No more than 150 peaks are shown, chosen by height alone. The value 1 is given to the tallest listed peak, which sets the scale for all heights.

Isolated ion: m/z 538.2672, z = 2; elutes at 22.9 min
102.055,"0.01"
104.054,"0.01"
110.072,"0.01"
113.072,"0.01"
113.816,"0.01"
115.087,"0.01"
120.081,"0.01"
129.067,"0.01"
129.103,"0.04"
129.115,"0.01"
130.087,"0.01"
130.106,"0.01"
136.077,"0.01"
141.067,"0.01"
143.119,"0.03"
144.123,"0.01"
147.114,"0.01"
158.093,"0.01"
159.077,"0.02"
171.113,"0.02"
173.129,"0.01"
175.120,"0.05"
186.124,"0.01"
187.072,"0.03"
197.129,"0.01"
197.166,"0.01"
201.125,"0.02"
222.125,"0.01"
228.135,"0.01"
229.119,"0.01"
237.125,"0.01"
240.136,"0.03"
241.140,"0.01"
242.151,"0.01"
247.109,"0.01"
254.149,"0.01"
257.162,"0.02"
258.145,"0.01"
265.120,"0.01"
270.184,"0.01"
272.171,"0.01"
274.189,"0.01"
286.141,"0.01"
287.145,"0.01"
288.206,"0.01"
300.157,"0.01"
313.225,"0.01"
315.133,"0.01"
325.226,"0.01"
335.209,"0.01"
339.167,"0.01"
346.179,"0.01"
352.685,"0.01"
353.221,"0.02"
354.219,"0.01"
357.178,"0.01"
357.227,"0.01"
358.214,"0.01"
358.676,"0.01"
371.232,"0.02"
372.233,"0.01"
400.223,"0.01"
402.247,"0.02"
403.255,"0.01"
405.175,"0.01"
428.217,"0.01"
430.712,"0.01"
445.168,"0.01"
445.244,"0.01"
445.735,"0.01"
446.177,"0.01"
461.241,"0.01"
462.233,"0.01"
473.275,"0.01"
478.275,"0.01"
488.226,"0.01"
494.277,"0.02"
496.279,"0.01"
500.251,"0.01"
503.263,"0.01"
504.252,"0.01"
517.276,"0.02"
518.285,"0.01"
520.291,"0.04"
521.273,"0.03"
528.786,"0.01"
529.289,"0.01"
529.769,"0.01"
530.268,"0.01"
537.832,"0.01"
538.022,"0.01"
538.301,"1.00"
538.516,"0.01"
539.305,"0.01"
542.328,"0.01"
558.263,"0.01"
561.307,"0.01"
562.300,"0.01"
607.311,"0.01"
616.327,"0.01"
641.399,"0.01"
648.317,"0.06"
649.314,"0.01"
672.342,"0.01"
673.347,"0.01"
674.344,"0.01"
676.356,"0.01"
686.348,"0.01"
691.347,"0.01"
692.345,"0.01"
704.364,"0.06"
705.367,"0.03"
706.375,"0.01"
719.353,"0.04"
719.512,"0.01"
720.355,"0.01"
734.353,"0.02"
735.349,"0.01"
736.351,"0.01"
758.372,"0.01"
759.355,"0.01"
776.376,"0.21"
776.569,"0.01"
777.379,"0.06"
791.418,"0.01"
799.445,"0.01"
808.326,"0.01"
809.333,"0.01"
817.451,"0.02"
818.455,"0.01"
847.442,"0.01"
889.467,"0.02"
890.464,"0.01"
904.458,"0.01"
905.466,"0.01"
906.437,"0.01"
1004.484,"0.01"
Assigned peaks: {"175.120": "y1", "288.206": "y2", "402.247": "y3", "517.276": "y4", "648.317": "y5", "719.353": "y6", "776.376": "y7", "889.467": "y8", "1004.484": "y9", "187.072": "b2", "300.157": "b3", "357.178": "b4", "428.217": "b5", "158.093": "y1-NH3", "500.251": "y4-NH3", "758.372": "y7-H2O", "759.355": "y7-NH3", "339.167": "b4-H2O", "159.077": "a2", "400.223": "a5", "129.067": "internal-GA", "143.119": "internal-IG-CO", "171.113": "internal-IG", "201.125": "internal-DI-CO", "228.135": "internal-NL", "229.119": "internal-DI", "242.151": "internal-IGA", "286.141": "internal-DIG", "104.054": "imm M", "129.115": "imm R", "144.123": "internal-IG-CO M+1", "287.145": "internal-DIG M+1", "403.255": "y3 M+1", "720.355": "y6 M+1", "777.379": "y7 M+1", "890.464": "y8 M+1"}
Call: ADIGAMDNLR
Conf.: firm
Close rivals: none found
PTMs: none; Theoretical neutral mass: 1074.5128 Da; Mass error: +6.6 ppm; Intensity explained: 28%; Bond coverage: 9 of 9; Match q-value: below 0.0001; Protein match: Alpha-2-macroglobulin (C3Y92_07020, A0A4P6HJG3); Residues: 1502-1511

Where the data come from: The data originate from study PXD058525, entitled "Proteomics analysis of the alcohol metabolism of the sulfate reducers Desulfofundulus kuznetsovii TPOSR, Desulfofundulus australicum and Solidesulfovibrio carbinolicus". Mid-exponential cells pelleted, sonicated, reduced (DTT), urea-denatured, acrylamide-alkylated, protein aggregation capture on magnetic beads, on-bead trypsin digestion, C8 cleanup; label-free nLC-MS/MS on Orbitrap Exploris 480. Sample conditions: material: cells; genotype: wild type; treatment: electron donor: methanol; dose: 20 mM; medium: sulfate basal medium with cobalt and vitamin B12; time: mid-exponential phase. The digesting enzyme was trypsin. MS2 spectra: HCD, acquired on Orbitrap Exploris 480.